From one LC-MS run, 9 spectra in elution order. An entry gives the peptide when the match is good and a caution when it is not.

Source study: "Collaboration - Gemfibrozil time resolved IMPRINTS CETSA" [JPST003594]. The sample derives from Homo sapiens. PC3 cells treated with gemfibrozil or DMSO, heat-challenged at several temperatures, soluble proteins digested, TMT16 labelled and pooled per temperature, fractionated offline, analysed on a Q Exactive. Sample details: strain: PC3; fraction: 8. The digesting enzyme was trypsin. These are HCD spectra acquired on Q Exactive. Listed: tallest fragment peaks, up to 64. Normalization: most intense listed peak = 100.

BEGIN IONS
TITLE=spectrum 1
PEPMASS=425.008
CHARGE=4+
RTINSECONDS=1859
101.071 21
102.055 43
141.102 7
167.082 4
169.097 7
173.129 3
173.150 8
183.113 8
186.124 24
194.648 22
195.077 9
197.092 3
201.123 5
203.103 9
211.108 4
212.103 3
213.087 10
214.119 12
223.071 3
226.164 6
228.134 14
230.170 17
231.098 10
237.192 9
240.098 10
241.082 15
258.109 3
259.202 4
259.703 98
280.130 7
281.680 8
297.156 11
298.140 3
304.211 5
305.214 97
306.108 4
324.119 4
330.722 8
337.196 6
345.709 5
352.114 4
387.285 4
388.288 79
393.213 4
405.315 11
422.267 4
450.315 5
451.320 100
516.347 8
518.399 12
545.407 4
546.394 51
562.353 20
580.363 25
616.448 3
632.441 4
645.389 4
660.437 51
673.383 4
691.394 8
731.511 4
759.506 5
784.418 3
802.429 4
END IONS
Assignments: imm. Q = 101.07; imm. E = 102.06; y1^2+ = 226.16; y2-18^2+ = 281.68; intact tag = 305.21; b3^2+ = 330.72; y3-18^2+ = 345.71; a1 = 405.32; b5-17^2+ = 422.27; y1 = 451.32; a2 = 518.40; b2 = 546.39; y2-18 = 562.35; y2 = 580.36; a3 = 632.44; b3 = 660.44; y3-17 = 691.39; a4 = 731.51; b4 = 759.51
Candidate: K(tmtpro)LNVTEQEK(tmtpro) (prob. 0.70)

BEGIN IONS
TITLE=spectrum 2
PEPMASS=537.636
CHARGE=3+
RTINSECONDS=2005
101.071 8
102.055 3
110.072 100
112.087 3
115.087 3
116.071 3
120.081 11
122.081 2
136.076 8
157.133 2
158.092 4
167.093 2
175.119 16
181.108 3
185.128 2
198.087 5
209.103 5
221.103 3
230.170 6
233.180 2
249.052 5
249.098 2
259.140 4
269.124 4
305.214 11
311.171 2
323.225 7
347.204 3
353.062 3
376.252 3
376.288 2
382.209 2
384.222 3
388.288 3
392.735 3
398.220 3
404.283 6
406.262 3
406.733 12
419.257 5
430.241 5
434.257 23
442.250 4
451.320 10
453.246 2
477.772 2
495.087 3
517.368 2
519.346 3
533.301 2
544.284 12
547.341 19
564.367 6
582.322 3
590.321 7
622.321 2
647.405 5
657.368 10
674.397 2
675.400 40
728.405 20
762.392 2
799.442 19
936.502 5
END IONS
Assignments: imm. Q = 101.07; imm. E = 102.06; imm. H = 110.07; imm. R-17 = 112.09; internal AL-28 = 157.13; y1-17 = 158.09; y1 = 175.12; internal HA-28 = 181.11; internal AL = 185.13; internal GGT(-h2o) = 198.09; internal HA = 209.10; y2-17 = 259.14; internal GGT(-h2o)A = 269.12; intact tag = 305.21; internal LGGT(-h2o) = 311.17; y3 = 347.20; b4-17^2+ = 398.22; a1 = 406.26; b4^2+ = 406.73; y4 = 430.24; b1 = 434.26; b5^2+ = 442.25; b6^2+ = 477.77; a2 = 519.35; y6 = 544.28; b2 = 547.34; a3 = 647.41; y7 = 657.37; b3 = 675.40; y8 = 728.41; y9 = 799.44; y10 = 936.50
Candidate: (tmtpro)-ELQHAALGGT(-h2o)ATR (prob. 0.90)
Molecular formula: C63[13C]7H116N20[15N]2O21
Explained intensity: 74%
Backbone bonds with an ion: 10 of 12

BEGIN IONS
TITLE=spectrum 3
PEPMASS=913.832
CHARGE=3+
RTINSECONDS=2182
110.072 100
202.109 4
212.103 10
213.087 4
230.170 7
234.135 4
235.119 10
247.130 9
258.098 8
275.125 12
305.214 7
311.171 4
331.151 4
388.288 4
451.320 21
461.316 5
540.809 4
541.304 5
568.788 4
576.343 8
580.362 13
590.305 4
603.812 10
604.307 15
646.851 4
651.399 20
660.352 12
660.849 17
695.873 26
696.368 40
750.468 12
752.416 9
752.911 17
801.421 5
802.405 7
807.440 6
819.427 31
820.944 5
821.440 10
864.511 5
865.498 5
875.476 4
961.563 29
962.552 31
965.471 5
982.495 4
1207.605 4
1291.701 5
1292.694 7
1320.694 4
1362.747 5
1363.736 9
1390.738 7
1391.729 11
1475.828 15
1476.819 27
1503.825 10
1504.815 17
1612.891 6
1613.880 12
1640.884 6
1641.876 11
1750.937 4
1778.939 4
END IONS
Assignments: imm. H = 110.07; internal PN = 212.10; internal HP = 235.12; internal HH-28 = 247.13; internal HH = 275.13; intact tag = 305.21; internal PNV = 311.17; y1 = 451.32; b1 = 461.32; y7-18^2+ = 540.81; y7-17^2+ = 541.30; b7^2+ = 568.79; b2 = 576.34; y2 = 580.36; b8^2+ = 604.31; y3 = 651.40; b9^2+ = 660.85; b10^2+ = 696.37; y4 = 750.47; b11^2+ = 752.91; b4-18 = 801.42; b4-17 = 802.41; b4 = 819.43; b12^2+ = 821.44; y5 = 864.51; y6 = 961.56; b5-17 = 965.47; b5 = 982.50; b8 = 1207.61; a9 = 1292.69; b9 = 1320.69; a10 = 1363.74; b10 = 1391.73; a11 = 1476.82; b11 = 1504.82; a12 = 1613.88; b12 = 1641.88; a13 = 1750.94; b13 = 1778.94
Candidate: (tmtpro)-RDQN(deam)YPGAIAIHHPNVAEK(tmtpro) (prob. 0.95) / (tmtpro)-RDQ(deam)NYPGAIAIHHPNVAEK(tmtpro) (prob. 0.05)
These differ only in where the modification sits.
Molecular formula: C109[13C]14H193N31[15N]4O35
Explained intensity: 72%
Backbone bonds with an ion: 16 of 18

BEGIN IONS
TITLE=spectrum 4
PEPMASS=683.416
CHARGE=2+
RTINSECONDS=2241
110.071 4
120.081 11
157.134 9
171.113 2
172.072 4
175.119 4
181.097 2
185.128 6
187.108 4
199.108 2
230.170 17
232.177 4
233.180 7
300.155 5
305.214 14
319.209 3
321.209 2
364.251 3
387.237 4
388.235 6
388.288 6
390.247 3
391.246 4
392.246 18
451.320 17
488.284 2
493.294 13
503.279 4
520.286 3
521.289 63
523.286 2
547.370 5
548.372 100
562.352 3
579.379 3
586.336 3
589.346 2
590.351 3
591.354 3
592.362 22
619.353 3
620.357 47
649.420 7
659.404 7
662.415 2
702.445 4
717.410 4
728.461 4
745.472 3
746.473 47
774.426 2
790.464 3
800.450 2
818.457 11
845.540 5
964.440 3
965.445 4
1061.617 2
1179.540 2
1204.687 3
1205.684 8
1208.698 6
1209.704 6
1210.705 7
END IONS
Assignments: internal PT-28 = 171.11; internal PT-18 = 181.10; internal PT = 199.11; intact tag = 305.21; a1 = 364.25; b1 = 392.25; y1 = 451.32; a2 = 493.29; b2-18 = 503.28; b2 = 521.29; y2 = 548.37; a3 = 592.36; b3 = 620.36; y3 = 649.42; b4 = 717.41; y4-18 = 728.46; y4 = 746.47; a5 = 790.46; b5-18 = 800.45; b5 = 818.46; y5 = 845.54
Candidate: (tmtpro)-SEVPTPK(tmtpro) (prob. 0.99)
Molecular formula: C49[13C]14H106N10[15N]4O18
Explained intensity: 67%
Backbone bonds with an ion: 6 of 6

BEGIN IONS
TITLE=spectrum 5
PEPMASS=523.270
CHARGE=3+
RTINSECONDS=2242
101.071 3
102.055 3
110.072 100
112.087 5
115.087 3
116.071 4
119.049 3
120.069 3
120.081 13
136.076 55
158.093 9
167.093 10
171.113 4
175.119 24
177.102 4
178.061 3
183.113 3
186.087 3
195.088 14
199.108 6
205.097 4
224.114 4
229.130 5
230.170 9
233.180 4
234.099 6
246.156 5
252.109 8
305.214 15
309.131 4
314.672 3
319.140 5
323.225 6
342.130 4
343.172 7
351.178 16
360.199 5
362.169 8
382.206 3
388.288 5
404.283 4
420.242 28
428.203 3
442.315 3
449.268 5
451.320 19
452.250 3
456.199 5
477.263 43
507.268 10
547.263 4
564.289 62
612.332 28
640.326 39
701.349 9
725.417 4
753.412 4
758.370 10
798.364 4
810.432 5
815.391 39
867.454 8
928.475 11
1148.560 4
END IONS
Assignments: imm. H = 110.07; imm. R-17 = 112.09; imm. F = 120.08; imm. Y = 136.08; y1-17 = 158.09; internal GH-28 = 167.09; internal LG = 171.11; y1 = 175.12; internal GF-28 = 177.10; internal NA = 186.09; internal GH = 195.09; internal GF = 205.10; y2-17 = 229.13; y2 = 246.16; internal GGH = 252.11; intact tag = 305.21; internal GGHG = 309.13; internal GFN = 319.14; y3-17 = 343.17; y6^2+ = 351.18; y3 = 360.20; b1 = 420.24; a2 = 449.27; internal HGFN = 456.20; b2 = 477.26; y4 = 507.27; y5-17 = 547.26; y5 = 564.29; a3 = 612.33; b3 = 640.33; y6 = 701.35; a4 = 725.42; b4 = 753.41; y7 = 758.37; y8-17 = 798.36; b5 = 810.43; y8 = 815.39; b6 = 867.45; y9 = 928.48; y11 = 1148.56
Candidate: (tmtpro)-N(deam)GYLGGHGFNAR (prob. 0.99)
Molecular formula: C63[13C]7H103N19[15N]2O20
Explained intensity: 85%
Backbone bonds with an ion: 11 of 11

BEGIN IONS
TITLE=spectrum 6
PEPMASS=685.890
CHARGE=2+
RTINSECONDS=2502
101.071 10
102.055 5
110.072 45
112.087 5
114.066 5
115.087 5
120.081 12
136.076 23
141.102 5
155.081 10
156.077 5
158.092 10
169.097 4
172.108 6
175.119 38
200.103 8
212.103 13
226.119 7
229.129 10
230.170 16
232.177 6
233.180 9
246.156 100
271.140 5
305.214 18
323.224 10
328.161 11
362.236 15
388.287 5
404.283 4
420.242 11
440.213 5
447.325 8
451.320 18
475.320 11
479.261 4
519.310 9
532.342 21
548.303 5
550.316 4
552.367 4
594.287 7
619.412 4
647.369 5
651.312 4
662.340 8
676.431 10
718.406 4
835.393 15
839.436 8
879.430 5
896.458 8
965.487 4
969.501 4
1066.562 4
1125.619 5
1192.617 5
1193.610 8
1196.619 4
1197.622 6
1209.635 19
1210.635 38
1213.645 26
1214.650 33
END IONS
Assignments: imm. R-17 = 112.09; y1-17 = 158.09; y1 = 175.12; internal GPG = 212.10; y2-17 = 229.13; y2 = 246.16; intact tag = 305.21; b1 = 362.24; internal PNLD = 440.21; a2 = 447.33; b2 = 475.32; internal PGPNL = 479.26; b3 = 532.34; internal PGPNLD = 594.29; y8 = 839.44; y9-17 = 879.43; y9 = 896.46; b9 = 1125.62
Candidate: (tmtpro)-GLGPGPNLDAR (prob. 0.99)
Molecular formula: C53[13C]7H100N16[15N]2O18
Explained intensity: 38%
Backbone bonds with an ion: 5 of 10

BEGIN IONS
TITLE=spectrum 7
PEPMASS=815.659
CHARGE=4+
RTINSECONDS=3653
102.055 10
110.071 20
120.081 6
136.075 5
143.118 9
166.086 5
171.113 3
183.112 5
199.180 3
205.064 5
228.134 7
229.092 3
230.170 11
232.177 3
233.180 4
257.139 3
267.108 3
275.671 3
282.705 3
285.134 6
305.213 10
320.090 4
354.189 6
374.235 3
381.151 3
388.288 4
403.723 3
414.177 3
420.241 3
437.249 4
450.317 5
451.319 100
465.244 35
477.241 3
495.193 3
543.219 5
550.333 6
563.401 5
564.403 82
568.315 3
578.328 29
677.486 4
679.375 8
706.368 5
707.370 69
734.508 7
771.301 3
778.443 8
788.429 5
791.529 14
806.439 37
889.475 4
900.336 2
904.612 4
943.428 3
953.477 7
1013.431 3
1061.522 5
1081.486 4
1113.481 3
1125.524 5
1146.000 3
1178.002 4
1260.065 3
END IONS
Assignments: imm. E = 102.06; imm. H = 110.07; imm. F = 120.08; internal LG-28 = 143.12; internal LG = 171.11; internal M(ox)G = 205.06; internal LN = 228.13; internal NN = 229.09; internal HF-28 = 257.14; internal EH = 267.11; y2^2+ = 282.71; internal HF = 285.13; intact tag = 305.21; internal M(ox)GD = 320.09; internal NEH = 381.15; internal EHF = 414.18; a1 = 437.25; y1 = 451.32; b1 = 465.24; internal NNEH = 495.19; internal EHFE = 543.22; a2 = 550.33; y2 = 564.40; b2 = 578.33; y3 = 677.49; a3 = 679.38; b3 = 707.37; y4 = 734.51; a4 = 778.44; y5 = 791.53; b4 = 806.44; b5-64 = 889.48; y6 = 904.61; b5 = 953.48; b7-64 = 1061.52; b16^2+ = 1113.48; b7 = 1125.52; b17^2+ = 1178.00
Candidate: (tmtpro)-C(cam)IEVM(ox)GDGC(cam)LNNEHFEELGGILK(tmtpro) selected as M+1 (prob. 0.99)
Molecular formula: C127[13C]14H226N32[15N]4O45S3
Explained intensity: 84%
Backbone bonds with an ion: 13 of 22

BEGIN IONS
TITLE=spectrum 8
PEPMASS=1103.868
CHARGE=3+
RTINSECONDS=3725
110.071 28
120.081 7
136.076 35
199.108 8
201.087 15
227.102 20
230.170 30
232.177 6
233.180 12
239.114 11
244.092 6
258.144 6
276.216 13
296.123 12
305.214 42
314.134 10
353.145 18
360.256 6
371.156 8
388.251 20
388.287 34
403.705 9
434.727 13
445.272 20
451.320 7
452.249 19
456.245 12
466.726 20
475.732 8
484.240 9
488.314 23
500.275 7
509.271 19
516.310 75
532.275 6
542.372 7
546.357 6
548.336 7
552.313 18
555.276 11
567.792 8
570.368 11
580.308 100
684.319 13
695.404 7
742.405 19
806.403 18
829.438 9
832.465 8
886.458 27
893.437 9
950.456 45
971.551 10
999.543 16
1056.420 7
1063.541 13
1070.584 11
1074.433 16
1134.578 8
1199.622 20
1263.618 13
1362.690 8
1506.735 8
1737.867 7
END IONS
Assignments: imm. H = 110.07; imm. F = 120.08; imm. Y = 136.08; internal SGL = 258.14; internal PES-18 = 296.12; intact tag = 305.21; internal PES = 314.13; internal PESG = 371.16; b2-64 = 445.27; b1 = 452.25; internal PESGL = 484.24; b2 = 509.27; b3-64 = 516.31; a3 = 552.31; internal PESGLA = 555.28; b3 = 580.31; internal FDK(tmtpro) = 695.40; b5-64 = 742.41; b5 = 806.40; b6-64 = 829.44; internal FDK(tmtpro)H = 832.47; b7-64 = 886.46; b6 = 893.44; b7 = 950.46; b8-64 = 999.54; y10-18 = 1056.42; b8 = 1063.54; b9-64 = 1070.58; y10 = 1074.43; b9 = 1134.58; b10-64 = 1199.62; b10 = 1263.62; b11-64 = 1362.69; y11 = 1506.74; b14-64 = 1737.87
Candidate: (tmtpro)-M(ox)GAPESGLAEYLFDK(tmtpro)HTLGDSDNES selected as M+2 (prob. 0.90)
Molecular formula: C130[13C]14H221N31[15N]4O51S
Explained intensity: 65%
Backbone bonds with an ion: 11 of 24

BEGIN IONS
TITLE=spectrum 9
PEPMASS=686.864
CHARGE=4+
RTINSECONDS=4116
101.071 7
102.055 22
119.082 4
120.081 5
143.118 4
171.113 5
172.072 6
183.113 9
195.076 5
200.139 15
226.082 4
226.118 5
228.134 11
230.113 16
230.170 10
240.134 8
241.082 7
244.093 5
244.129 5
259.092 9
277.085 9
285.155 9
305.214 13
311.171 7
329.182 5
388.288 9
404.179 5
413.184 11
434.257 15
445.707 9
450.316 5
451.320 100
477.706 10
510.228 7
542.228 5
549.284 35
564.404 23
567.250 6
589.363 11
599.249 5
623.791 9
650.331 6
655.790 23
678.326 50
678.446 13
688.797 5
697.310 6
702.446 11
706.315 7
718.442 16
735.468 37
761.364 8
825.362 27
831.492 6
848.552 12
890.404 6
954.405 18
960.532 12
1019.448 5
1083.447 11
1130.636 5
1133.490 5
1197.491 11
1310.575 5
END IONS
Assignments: imm. Q = 101.07; imm. E = 102.06; internal LG-28 = 143.12; internal LG = 171.11; internal GN = 172.07; internal NL-28 = 200.14; internal EN-18 = 226.08; internal VGS-18 = 226.12; internal NL = 228.13; internal TQ = 230.11; internal EE-18 = 241.08; internal EN = 244.09; internal VGS = 244.13; internal EE = 259.09; internal EM(ox) = 277.09; internal QVG = 285.16; intact tag = 305.21; internal NLT-18 = 311.17; internal NLT = 329.18; b1 = 434.26; y1 = 451.32; b2 = 549.28; y2 = 564.40; a3 = 650.33; b3 = 678.33; y3 = 678.45; y4-17 = 718.44; y4 = 735.47; b4-64 = 761.36; b4 = 825.36; y5 = 848.55; b5-64 = 890.40; b5 = 954.41; b6-64 = 1019.45; b6 = 1083.45; b7-64 = 1133.49; b7 = 1197.49; b8 = 1310.58
Candidate: (tmtpro)-EDEM(ox)EENLTQVGSILGNLK(tmtpro) selected as M+1 (prob. 0.99)
Molecular formula: C104[13C]14H197N25[15N]4O42S
Explained intensity: 73%
Backbone bonds with an ion: 13 of 18